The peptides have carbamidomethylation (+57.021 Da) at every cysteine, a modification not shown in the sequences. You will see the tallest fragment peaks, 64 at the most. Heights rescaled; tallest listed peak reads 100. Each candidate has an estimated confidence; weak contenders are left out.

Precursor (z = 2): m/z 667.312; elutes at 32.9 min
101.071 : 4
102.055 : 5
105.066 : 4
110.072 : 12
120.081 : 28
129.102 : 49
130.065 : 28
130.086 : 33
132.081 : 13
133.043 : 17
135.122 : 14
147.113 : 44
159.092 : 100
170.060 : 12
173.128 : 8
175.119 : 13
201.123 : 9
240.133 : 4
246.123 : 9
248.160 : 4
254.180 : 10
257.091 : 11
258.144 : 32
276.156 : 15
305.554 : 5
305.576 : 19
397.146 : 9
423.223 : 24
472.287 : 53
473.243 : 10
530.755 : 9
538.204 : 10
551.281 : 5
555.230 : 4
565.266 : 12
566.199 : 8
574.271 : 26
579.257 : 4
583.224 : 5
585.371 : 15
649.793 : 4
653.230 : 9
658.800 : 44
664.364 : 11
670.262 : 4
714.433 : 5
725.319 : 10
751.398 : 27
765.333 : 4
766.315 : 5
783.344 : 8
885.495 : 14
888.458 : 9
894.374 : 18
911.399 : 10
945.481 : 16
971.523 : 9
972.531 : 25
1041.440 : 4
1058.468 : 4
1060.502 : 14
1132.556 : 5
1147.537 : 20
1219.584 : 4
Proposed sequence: WSDGHSLQFEK (99%)
Mods: none; Molecular formula: C60H84N16O19; Theoretical neutral mass: 1332.6099 Da; Share of listed intensity explained: 66%; From protein: Aggrecan core protein (Acan, Q61282); Neutral mass: 1332.609 Da; Order not fixed by the main ion series: none
Assignments:
101.071 : 4 Imm-Q
102.055 : 5 Imm-E
105.066 : 4 unknown
110.072 : 12 Imm-H
120.081 : 28 Imm-F
129.102 : 49 y1-18
130.065 : 28 unknown
130.086 : 33 y1-17
132.081 : 13 unknown
133.043 : 17 unknown
135.122 : 14 unknown
147.113 : 44 y1
159.092 : 100 Imm-W
170.060 : 12 unknown
173.128 : 8 SL-28 internal
175.119 : 13 unknown
201.123 : 9 SL internal
240.133 : 4 unknown
246.123 : 9 a2
248.160 : 4 unknown
254.180 : 10 unknown
257.091 : 11 unknown
258.144 : 32 y2-18
276.156 : 15 y2
305.554 : 5 unknown
305.576 : 19 unknown
397.146 : 9 SDGH internal
423.223 : 24 y3
472.287 : 53 unknown
473.243 : 10 y8^2
530.755 : 9 y9^2
538.204 : 10 unknown
551.281 : 5 y4
555.230 : 4 a5
565.266 : 12 y10-18^2
566.199 : 8 unknown
574.271 : 26 y10^2
579.257 : 4 unknown
583.224 : 5 b5
585.371 : 15 unknown
649.793 : 4 unknown
653.230 : 9 unknown
658.800 : 44 p-17^2
664.364 : 11 y5
670.262 : 4 b6
714.433 : 5 unknown
725.319 : 10 unknown
751.398 : 27 y6
765.333 : 4 b7-18
766.315 : 5 unknown
783.344 : 8 b7
885.495 : 14 unknown
888.458 : 9 y7
894.374 : 18 b8-17
911.399 : 10 b8
945.481 : 16 y8
971.523 : 9 unknown
972.531 : 25 unknown
1041.440 : 4 b9-17
1058.468 : 4 b9
1060.502 : 14 y9
1132.556 : 5 unknown
1147.537 : 20 y10
1219.584 : 4 unknown

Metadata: The sample originates from Mus musculus. Sample conditions: treatment: pulsed SILAC heavy lysine diet. Proteolysis: trypsin. Fragmentation | HCD.